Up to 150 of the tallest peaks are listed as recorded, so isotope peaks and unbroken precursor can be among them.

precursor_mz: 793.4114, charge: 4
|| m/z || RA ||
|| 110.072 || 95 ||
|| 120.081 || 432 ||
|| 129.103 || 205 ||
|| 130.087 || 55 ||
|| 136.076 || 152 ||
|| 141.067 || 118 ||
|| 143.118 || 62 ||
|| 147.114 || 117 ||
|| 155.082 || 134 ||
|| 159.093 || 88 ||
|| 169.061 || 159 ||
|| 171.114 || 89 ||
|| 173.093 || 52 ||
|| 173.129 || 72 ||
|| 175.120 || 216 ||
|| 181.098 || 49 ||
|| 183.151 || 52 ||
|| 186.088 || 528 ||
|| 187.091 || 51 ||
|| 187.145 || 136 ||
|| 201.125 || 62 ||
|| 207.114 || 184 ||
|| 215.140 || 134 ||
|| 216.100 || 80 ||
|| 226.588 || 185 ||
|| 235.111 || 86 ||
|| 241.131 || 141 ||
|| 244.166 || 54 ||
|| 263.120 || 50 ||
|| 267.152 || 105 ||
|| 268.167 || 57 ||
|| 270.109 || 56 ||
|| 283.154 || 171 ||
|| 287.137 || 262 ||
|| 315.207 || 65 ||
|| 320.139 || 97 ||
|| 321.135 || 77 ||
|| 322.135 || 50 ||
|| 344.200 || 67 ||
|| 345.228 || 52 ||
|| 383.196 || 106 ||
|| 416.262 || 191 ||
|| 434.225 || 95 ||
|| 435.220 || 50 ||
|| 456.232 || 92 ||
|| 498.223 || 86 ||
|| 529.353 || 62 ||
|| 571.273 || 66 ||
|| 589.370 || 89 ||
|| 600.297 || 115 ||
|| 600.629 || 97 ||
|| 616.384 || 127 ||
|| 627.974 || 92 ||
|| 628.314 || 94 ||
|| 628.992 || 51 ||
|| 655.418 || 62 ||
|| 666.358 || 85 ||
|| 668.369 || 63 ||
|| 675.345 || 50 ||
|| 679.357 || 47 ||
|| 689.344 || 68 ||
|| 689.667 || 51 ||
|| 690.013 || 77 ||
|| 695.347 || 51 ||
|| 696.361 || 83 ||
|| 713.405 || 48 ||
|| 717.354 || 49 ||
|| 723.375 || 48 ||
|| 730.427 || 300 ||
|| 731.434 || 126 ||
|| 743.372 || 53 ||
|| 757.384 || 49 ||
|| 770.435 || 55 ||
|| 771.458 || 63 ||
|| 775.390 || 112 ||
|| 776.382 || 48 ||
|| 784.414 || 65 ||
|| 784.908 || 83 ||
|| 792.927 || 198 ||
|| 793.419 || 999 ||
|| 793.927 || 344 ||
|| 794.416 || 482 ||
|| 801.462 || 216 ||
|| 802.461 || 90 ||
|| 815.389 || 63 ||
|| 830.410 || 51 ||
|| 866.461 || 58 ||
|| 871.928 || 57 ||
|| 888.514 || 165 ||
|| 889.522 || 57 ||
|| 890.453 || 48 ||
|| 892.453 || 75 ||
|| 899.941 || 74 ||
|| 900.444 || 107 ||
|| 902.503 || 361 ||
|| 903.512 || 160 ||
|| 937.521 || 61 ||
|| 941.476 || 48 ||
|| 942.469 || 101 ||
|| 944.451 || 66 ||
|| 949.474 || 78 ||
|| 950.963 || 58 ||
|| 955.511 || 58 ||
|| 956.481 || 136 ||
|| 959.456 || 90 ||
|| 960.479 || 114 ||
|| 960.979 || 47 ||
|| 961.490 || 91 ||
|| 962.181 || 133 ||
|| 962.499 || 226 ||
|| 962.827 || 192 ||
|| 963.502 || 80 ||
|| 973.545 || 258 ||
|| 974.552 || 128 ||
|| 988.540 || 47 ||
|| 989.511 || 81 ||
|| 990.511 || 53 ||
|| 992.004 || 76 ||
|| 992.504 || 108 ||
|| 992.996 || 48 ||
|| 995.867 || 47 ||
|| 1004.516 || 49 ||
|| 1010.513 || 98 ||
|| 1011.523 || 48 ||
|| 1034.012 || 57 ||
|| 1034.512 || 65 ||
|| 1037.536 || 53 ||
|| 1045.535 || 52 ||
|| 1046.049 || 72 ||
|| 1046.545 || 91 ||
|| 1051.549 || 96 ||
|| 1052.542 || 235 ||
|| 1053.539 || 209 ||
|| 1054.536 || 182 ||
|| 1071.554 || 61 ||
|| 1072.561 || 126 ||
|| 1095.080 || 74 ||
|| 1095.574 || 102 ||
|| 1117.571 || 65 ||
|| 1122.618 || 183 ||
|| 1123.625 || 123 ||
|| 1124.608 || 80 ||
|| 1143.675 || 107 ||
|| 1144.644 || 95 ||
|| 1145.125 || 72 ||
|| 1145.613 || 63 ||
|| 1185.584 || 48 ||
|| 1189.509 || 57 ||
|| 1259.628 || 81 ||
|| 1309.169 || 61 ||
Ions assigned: y1 +R = 175.120; y3 +GI = 345.228; y4 +A = 416.262; y5 +I = 529.353; y6 +S = 616.384; y7 +N = 730.427; y8 +A = 801.462; y9 +T = 902.503; y10 +A = 973.545; y12 +GL = 1143.675; y18++ = 960.479; y20++ +AV = 1045.535; y21++ +V = 1095.080; y25++ = 1309.169; y28+++ +PGI = 962.181; y29+++ +T = 995.867; b2 +AN = 186.088; b3 +T = 287.137; b17++ = 900.444; b23++ = 1185.584; y7-NH3 = 713.405; b2-NH3 = 169.061; b3-NH3 = 270.109; b20-H2O++ = 1034.012; internal-PGI = 268.167; internal-PGID = 383.196; internal-PGIDD = 498.223; immonium H = 110.072; b2 iso1 = 187.091; y7 iso1 = 731.434; y8 iso1 = 802.461; y9 iso1 = 903.512; y18++ iso1 = 960.979; y18++ iso2 = 961.490; y10 iso1 = 974.552; b20-H2O++ iso1 = 1034.512; y21++ iso1 = 1095.574
Putative peptide: ANTPGIDDVVVAVHC(+57.02)HNDLGLATANSIAGIR - highly likely
Formula: C134H220N42O45S
Theoretical neutral mass: 3169.5938 Da
Matched intensity: 29%
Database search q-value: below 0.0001
Precursor neutral mass: 3169.616 Da
Order not fixed by the main ion series: A1-N2, P4-I6, D7-V10, A12-V13, H14-N17, D18-L19, G20-L21, G29-I30

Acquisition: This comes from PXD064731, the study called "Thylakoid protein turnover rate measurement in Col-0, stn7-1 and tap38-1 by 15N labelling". The origin of the sample is Arabidopsis thaliana. Sample conditions: strain: Col-0; genotype: wild type; treatment: 15N metabolic labelling. The sample was digested using trypsin. Spectra from Orbitrap Exploris 240, fragmentation method HCD.